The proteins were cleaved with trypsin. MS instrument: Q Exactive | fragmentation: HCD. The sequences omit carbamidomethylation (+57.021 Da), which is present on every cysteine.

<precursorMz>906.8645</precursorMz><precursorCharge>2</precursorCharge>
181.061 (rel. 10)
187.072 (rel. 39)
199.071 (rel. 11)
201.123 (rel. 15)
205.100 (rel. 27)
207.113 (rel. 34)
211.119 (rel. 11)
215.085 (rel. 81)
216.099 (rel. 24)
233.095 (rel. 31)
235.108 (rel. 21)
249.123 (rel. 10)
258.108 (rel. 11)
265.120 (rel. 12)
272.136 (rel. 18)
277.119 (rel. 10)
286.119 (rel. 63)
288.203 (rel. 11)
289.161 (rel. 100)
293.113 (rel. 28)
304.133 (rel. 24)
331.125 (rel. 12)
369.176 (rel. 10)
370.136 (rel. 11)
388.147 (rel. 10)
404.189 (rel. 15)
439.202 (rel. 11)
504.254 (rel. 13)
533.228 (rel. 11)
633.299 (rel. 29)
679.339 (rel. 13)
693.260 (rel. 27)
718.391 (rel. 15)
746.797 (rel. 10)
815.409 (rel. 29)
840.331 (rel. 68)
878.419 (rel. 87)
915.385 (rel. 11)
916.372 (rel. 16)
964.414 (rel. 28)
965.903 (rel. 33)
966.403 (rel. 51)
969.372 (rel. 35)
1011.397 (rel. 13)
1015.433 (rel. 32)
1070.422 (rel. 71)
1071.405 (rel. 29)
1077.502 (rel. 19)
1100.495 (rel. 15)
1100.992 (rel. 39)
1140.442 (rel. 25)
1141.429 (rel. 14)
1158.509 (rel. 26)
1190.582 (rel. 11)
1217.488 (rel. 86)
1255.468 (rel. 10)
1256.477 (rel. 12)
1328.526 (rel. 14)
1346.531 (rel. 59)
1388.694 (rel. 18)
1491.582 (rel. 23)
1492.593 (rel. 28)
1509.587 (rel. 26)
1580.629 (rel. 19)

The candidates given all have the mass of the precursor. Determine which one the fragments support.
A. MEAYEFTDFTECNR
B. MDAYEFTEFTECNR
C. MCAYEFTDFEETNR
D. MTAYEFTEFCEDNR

(D)

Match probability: 99%
Fragment assignments: 289.161 -> y2 | 1217.488 -> y9 | 215.085 -> b2-H2O | 1070.422 -> y8 | 840.331 -> y6 | 286.119 -> b3-H2O | 1346.531 -> y10 | 969.372 -> y7 | 207.113 -> internal-AY-CO | 233.095 -> b2 | 1492.593 -> y11-H2O isotope | 293.113 -> internal-YE | 693.260 -> y5 | 205.100 -> a2 | 1509.587 -> y11 | 304.133 -> b3 | 1491.582 -> y11-H2O | 235.108 -> internal-AY | 1580.629 -> y12 | 272.136 -> y2-NH3 | 404.189 -> y3 | 1328.526 -> y10-H2O | 265.120 -> internal-YE-CO | 533.228 -> y4 | 277.119 -> internal-EF | 249.123 -> internal-FT